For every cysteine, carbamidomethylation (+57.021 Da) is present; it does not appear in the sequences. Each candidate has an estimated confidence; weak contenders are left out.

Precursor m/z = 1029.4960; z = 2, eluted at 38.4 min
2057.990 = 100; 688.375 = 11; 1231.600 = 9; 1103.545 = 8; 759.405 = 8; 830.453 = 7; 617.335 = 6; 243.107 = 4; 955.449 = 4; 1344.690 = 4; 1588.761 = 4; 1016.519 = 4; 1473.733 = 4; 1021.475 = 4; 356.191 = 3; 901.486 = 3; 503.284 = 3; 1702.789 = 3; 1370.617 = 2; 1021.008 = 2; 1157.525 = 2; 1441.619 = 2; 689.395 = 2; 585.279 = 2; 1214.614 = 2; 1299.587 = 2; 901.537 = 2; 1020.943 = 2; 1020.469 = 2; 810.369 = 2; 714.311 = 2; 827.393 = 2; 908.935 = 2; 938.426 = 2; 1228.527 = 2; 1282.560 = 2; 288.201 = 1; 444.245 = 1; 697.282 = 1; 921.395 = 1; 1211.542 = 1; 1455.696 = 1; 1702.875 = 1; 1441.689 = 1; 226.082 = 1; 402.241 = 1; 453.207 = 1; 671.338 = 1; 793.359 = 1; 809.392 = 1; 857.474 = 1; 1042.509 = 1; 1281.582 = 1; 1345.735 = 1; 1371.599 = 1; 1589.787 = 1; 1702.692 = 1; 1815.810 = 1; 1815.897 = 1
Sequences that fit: {"NQLNDELQSDAAAANTNIR": 0.99}
Molecular formula: C82H136N28O34
Monoisotopic mass: 2056.9774 Da
Precursor error: +0.0 ppm
Intensity explained: 86%
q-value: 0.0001
Residues the ladder does not order: N1-Q2, I18-R19
Assignments: 226.08 [b2-NH3], 243.11 [b2], 288.20 [y2], 356.19 [b3], 402.24 [y3], 453.21 [b4-NH3], 503.28 [y4], 617.34 [y5], 671.34 [y6-NH3], 688.38 [y6], 697.28 [b6-NH3], 714.31 [b6], 759.41 [y7], 809.39 [b7-H2O], 810.37 [b7-NH3], 827.39 [b7], 830.45 [y8], 901.49 [y9], 938.43 [b8-NH3], 955.45 [b8], 1016.52 [y10], 1103.55 [y11], 1157.53 [b10], 1211.54 [b11-NH3], 1228.53 [b11], 1231.60 [y12], 1281.58 [b12-H2O], 1282.56 [b12-NH3], 1299.59 [b12], 1344.69 [y13], 1370.62 [b13], 1455.70 [y14-H2O], 1473.73 [y14], 1588.76 [y15], 1702.79 [y16], 1815.90 [y17], 2057.99 [p]

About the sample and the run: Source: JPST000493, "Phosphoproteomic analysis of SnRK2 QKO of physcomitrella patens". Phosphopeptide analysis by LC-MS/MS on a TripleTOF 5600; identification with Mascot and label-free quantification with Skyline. Sample conditions: organism: Physcomitrella patens. Proteolysis: trypsin. Tandem mass spectra were obtained on TripleTOF 5600.